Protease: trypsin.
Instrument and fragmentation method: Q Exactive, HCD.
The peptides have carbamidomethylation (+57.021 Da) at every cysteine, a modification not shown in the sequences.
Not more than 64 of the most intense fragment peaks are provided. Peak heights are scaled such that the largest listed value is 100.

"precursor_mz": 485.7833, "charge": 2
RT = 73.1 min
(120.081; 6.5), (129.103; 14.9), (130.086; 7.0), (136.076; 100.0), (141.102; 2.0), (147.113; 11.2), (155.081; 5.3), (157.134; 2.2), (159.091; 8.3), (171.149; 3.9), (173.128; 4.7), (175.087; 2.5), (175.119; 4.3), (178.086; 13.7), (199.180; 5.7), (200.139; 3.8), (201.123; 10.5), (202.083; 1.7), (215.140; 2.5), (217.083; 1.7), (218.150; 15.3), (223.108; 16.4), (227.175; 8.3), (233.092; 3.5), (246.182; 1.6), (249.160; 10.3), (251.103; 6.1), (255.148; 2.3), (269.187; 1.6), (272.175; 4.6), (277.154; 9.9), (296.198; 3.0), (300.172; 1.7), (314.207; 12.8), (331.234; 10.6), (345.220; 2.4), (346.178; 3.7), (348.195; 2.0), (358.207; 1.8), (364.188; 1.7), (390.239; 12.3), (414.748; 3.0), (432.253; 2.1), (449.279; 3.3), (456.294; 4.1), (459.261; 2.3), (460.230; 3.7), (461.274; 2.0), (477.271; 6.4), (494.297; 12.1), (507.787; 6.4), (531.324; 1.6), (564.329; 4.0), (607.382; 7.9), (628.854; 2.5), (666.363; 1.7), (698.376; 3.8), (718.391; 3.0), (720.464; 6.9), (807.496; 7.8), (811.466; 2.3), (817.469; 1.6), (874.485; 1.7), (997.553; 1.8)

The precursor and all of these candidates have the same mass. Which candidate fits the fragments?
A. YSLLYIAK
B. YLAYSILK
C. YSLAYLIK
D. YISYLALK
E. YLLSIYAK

Answer: A

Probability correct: 0.99
Fragment ions:
136.076,imm Y
223.108,a2+
218.150,y2+
129.103,y1-H2O+
314.207,y3-NH3+
390.239,internal LLY
494.297,y4+
147.113,y1+
331.234,y3+
201.123,y2-NH3+
249.160,internal LY-CO
277.154,internal LY
227.175,internal LL
607.382,y5+
807.496,y7+
130.086,y1-NH3+
720.464,y6+
477.271,b4+
251.103,b2+
199.180,internal LL-CO
200.139,y2-H2O+
346.178,b3-H2O+
233.092,b2-H2O+
449.279,a4+
459.261,b4-H2O+
348.195,internal YIA
461.274,internal LYIA
364.188,b3+